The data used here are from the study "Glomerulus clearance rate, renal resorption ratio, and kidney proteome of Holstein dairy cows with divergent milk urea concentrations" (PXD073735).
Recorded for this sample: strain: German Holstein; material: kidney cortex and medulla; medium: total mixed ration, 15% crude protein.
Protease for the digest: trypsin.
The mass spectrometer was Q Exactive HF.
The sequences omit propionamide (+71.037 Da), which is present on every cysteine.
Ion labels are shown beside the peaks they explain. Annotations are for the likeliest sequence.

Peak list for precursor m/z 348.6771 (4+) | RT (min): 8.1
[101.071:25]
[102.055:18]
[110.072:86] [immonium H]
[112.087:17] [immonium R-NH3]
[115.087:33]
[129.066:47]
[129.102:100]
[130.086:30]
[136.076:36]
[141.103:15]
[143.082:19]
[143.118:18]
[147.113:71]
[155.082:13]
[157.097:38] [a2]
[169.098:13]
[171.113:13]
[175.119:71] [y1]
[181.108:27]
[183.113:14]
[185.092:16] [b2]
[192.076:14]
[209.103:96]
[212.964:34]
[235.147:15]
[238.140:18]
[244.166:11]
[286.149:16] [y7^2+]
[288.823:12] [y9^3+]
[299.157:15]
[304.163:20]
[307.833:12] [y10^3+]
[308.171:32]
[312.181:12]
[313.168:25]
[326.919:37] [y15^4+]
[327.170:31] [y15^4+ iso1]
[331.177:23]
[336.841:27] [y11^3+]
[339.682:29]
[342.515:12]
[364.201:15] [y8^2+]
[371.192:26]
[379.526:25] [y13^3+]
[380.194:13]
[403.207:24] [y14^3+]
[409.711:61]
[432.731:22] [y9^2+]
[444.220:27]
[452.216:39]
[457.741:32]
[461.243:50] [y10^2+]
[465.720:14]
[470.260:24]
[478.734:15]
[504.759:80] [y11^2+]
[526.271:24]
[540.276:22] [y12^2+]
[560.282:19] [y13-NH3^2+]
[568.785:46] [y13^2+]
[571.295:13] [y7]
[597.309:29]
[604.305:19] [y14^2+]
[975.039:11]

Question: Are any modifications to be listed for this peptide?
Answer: No, there is none to report.

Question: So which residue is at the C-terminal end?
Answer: Arginine (R).

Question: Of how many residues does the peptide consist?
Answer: Length: 16 residues.

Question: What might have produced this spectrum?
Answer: SPAGASGHRPGAGGGR [confident, 99%]